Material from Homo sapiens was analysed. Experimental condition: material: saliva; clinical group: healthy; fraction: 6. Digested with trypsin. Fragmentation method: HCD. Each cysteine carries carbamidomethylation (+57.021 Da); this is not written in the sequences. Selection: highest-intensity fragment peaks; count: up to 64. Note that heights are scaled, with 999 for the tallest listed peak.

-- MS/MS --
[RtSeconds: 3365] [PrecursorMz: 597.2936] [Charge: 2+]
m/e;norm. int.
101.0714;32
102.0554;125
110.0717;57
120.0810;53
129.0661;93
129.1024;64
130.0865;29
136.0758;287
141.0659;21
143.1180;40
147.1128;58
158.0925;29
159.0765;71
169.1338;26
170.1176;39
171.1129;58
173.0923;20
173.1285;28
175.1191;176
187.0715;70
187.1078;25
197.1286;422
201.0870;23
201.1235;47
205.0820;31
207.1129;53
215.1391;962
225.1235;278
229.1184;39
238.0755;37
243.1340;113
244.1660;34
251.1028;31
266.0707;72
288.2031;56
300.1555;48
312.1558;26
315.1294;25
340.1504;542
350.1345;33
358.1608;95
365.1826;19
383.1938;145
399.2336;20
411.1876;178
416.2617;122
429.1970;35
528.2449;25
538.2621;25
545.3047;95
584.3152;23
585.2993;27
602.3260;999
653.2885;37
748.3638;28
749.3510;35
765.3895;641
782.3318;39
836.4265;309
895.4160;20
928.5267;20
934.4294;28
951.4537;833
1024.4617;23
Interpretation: EIDAYGQ(deam)QLR (confident, 98%)
Theoretical neutral mass: 1192.5724 Da
Precursor error: +0.2 ppm
Intensity explained: 80%
Cleavages seen: 8 of 9
Protein match: Envoplakin (EVPL, Q92817)
Residues: 188-197
Organism: Homo sapiens
Neutral mass: 1192.573 Da
Order not fixed by the main ion series: E1-I2
Fragment annotation:
- 101.07: Q immonium
- 102.06: a1+
- 136.08: Y immonium
- 158.09: y1-NH3+
- 159.08: int DA-CO
- 175.12: y1+
- 187.07: int DA
- 201.12: int ID-CO
- 215.14: a2+
- 225.12: b2-H2O+
- 229.12: int ID
- 243.13: b2+
- 288.20: y2+
- 300.16: int IDA
- 315.13: int GQ(deam)Q
- 340.15: b3-H2O+
- 350.13: int DAY
- 358.16: b3+
- 383.19: y6++
- 399.23: y3-NH3+
- 411.19: b4-H2O+
- 416.26: y3+
- 429.20: b4+
- 545.30: y4+
- 585.30: y5-NH3+
- 602.33: y5+
- 748.36: y6-NH3+
- 765.39: y6+
- 836.43: y7+
- 934.43: y8-NH3+
- 951.45: y8+